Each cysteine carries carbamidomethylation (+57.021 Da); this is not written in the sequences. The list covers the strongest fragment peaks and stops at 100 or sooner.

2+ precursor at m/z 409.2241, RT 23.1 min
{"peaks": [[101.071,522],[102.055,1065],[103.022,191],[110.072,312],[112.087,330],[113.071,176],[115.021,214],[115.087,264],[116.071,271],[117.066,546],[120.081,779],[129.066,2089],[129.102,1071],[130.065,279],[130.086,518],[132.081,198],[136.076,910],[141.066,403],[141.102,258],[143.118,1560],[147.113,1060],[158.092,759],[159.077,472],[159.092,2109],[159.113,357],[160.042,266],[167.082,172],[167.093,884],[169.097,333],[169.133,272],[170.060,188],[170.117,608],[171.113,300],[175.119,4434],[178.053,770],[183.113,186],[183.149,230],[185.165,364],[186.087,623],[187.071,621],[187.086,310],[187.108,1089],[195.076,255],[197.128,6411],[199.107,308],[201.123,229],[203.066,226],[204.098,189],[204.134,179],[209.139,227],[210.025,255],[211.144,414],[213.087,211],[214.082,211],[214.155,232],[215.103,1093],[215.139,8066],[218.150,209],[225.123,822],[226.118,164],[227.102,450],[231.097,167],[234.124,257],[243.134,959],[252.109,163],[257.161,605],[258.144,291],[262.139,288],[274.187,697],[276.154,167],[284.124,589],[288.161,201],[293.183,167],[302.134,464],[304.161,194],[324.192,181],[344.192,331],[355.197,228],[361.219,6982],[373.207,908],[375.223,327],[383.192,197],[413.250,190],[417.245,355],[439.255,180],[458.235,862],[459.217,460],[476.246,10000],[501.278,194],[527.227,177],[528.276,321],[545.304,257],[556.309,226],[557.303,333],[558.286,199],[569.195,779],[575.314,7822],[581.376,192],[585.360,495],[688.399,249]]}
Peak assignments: 175.119 y1+ +R, 274.187 y2+ +V, 361.219 y3+ +S, 476.246 y4+ +D, 575.314 y5+ +V, 288.161 y5++, 688.399 y6+ +I, 243.134 b2+ +EI, 158.092 y1-NH3+, 257.161 y2-NH3+, 344.192 y3-NH3+, 458.235 y4-H2O+, 459.217 y4-NH3+, 557.303 y5-H2O+, 558.286 y5-NH3+, 225.123 b2-H2O+, 324.192 b3-H2O+, 102.055 a1+, 215.139 a2+, 159.113 internal SV-CO, 169.097 internal SV-H2O, 187.108 internal SV, 203.066 internal DS, 215.103 internal VD, 284.124 internal VDS-H2O, 302.134 internal VDS, 112.087 imm R-NH3
Candidate: EIVDSVR
How sure: almost certain, 99%
Chemical formula: C34H60N10O13; Theoretical neutral mass: 816.4341 Da; Bonds covered: 6 of 6; Neutral mass: 816.434 Da; Order taken from the database: none

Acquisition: The sample originates from Macrostomum lignano. The sample: strain: DV1; material: adhesive footprints. Proteolytic enzyme: trypsin. Which instrument and fragmentation? Q Exactive and HCD.